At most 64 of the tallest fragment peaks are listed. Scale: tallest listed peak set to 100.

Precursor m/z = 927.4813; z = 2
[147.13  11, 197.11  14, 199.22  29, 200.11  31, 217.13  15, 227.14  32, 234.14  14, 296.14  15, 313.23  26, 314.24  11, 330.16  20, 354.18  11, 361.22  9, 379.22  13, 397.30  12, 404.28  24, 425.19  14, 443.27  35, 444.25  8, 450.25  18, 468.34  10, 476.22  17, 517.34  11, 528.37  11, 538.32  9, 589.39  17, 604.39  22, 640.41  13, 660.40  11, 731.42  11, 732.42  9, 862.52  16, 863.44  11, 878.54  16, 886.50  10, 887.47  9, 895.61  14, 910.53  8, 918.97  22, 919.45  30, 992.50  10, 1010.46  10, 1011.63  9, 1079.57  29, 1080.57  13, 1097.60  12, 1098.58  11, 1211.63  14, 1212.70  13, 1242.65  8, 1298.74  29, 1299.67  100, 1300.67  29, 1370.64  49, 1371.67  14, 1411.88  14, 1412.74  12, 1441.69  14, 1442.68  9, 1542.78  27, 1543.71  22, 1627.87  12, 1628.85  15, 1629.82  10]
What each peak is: 147.13 -> y1 | 199.22 -> a2 | 217.13 -> y2-NH3 | 227.14 -> b2 | 234.14 -> y2 | 296.14 -> b3-H2O | 314.24 -> b3 | 330.16 -> y3-NH3 | 404.28 -> y4 | 425.19 -> b4-H2O | 443.27 -> b4 | 444.25 -> b4 iso1 | 517.34 -> y5 | 528.37 -> a5 | 538.32 -> b5-H2O | 604.39 -> y6 | 732.42 -> y7 | 895.61 -> y8 | 992.50 -> y9-H2O | 1010.46 -> y9 | 1079.57 -> y10-H2O | 1097.60 -> y10 | 1211.63 -> y11 | 1212.70 -> y11 iso1 | 1298.74 -> y12 | 1627.87 -> y15 | 1628.85 -> y15 iso1
What it could be:
* IISELSNSDYQSLGISK: confident, 99%
Error: +3.4 ppm; Cleavages seen: 14 of 16; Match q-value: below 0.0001

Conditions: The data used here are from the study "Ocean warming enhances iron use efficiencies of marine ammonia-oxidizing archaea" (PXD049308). The material is from Nitrosopumilus maritimus SCM1. Conditions of this sample: strain: SCM1; material: whole cells; medium: trace metal clean medium with 1 mM ammonia. Proteins were subjected to digestion with trypsin. The experiment used Orbitrap Fusion as its mass spectrometer. Low-resolution MS/MS; allow 0.5 m/z on fragment masses.